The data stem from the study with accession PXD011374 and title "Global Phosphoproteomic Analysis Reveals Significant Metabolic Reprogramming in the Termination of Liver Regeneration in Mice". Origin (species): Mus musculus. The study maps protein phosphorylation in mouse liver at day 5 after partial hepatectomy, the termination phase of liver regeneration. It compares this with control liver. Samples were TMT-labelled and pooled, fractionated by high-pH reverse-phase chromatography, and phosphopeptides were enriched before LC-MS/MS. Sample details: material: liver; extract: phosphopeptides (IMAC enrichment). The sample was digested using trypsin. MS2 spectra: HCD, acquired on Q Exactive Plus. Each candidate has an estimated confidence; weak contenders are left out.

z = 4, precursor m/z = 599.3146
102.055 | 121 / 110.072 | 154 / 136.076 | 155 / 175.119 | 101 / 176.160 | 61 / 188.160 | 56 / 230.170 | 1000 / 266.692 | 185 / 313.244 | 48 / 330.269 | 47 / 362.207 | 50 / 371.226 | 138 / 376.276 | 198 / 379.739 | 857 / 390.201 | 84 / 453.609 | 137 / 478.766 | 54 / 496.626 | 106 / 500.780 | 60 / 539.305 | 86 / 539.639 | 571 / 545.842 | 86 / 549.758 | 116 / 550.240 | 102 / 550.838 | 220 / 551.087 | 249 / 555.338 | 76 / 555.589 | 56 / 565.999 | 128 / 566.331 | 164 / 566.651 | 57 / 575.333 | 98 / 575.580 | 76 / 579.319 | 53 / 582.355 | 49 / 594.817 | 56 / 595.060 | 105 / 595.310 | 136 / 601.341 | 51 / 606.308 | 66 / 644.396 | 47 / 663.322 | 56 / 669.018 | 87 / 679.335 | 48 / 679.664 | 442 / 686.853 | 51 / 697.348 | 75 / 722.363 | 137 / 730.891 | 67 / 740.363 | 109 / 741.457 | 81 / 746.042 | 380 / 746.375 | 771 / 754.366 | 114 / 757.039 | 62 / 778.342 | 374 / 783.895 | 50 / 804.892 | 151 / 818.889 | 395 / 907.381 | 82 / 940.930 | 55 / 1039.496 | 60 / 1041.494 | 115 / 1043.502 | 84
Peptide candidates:
1. [+229.1629]-C[+57.0215]C[+57.0215]LDEEK[+229.1629]NEPERK[+229.1629] (prob. 99%)
Mods: a TMT 6/10/11-plex tag on the N-terminus, carbamidomethylation on C1, carbamidomethylation on C2, a TMT 6/10/11-plex tag on K7 and a TMT 6/10/11-plex tag on K13 | Elemental formula: C91[13C]12H171N24[15N]3O33S2 | Monoisotopic mass: 2393.2288 Da | Mass error: +0.2 ppm | Matched intensity: 49% | Cleavages seen: 9 of 12 | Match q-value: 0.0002 | Source protein: Aldehyde oxidase 3 (Aox3, G3X982) | Species: Mus musculus | Precursor neutral mass: 2393.229 Da
Interpreted peaks: 376.276 is y1 +K[+229.1629]; 266.692 is y2²⁺ +R; 379.739 is y4²⁺ +PE; 453.609 is y7³⁺ +K[+229.1629]NE; 496.626 is y8³⁺ +E; 539.639 is y9³⁺ +E; 669.018 is y12³⁺ +C[+57.0215]LD; 390.201 is b1 +[+229.1629]-C[+57.0215]; 778.342 is b4 +C[+57.0215]LD; 907.381 is b5 +E; 697.348 is b7²⁺ +EK[+229.1629]; 754.366 is b8²⁺ +N; 818.889 is b9²⁺ +E; 644.396 is y3-NH3; 371.226 is y4-NH3²⁺; 362.207 is a1; 594.817 is precursor-H2O⁴⁺; 595.060 is precursor-NH3⁴⁺; 102.055 is E immonium; 230.170 is tag ion; 595.310 is precursor-NH3⁴⁺ isotope